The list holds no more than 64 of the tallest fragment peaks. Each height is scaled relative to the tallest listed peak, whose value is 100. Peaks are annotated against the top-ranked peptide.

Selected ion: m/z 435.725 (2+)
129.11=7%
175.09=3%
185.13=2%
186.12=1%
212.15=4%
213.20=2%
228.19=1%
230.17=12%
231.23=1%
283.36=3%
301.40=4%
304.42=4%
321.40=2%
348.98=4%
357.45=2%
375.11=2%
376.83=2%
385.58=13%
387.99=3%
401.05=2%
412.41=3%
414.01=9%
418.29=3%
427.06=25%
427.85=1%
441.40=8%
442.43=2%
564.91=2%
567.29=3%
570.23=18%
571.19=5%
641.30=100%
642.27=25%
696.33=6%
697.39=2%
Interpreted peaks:
| m/z | ion |
|---|---|
| 175.09 | y1 +R |
| 441.40 | y3 +HE |
| 570.23 | y4 +E |
| 641.30 | y5 +A |
| 385.58 | y6 2+ +K |
| 230.17 | b2 +TK |
| 567.29 | b5 +AEH |
| 696.33 | b6 +E |
| 212.15 | b2-H2O |
| 427.06 | precursor-H2O 2+ |
| 442.43 | y3 isotope |
| 571.19 | y4 isotope |
| 642.27 | y5 isotope |
| 697.39 | b6 isotope |
Proposed peptide: TKAEHER, confident, 99%
Mods: none
Elemental formula: C35H59N13O13
Calculated mass: 869.4355 Da
Intensity explained: 79%
Backbone bonds with an ion: 6 of 6
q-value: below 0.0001
Protein match: Myosin heavy chain, muscle (BEMITA_LOCUS1370, A0A9P0A0Z4)
Position in protein: 1217-1223
Organism: Bemisia tabaci

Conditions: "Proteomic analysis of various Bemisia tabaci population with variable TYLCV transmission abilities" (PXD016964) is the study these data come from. This one is from Bemisia tabaci. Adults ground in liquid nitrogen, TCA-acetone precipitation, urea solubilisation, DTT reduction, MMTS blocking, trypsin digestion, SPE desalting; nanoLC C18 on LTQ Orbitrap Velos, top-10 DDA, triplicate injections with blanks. Sample details: material: whole adult insects; medium: cotton seedlings. Protein cleavage by trypsin. For these measurements the instrument was LTQ Orbitrap Velos. MS2 resolution: low (0.5 m/z tolerance).